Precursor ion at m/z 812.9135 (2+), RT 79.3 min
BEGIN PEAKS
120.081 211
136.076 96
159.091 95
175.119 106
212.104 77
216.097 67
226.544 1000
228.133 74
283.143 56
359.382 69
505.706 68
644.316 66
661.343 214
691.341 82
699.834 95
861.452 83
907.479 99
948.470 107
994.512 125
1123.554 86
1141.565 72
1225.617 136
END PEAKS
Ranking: {"LNANAFSFVPGQGFR": "high"}
Mods: none
Molecular formula: C75H109N21O20
Calculated monoisotopic mass: 1623.8158 Da
Mass error: -2.0 ppm
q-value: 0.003
Source protein: Eukaryotic peptide chain release factor GTP-binding subunit (FOMPIDRAFT_1035273, S8EHD3)
Stretches of unproven order: L1-N2, A3-F6, F8-V9, P10-F14
Peak labels:
120.081	F immonium
175.119	y1
228.133	b2
644.316	y6-17
661.343	y6
907.479	y8
994.512	y9

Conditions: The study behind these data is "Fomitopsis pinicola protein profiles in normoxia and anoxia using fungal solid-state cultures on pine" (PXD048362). Biological source: Fomitopsis pinicola. For digestion, trypsin was used. Measurements were performed with Orbitrap Exploris 480 as the instrument.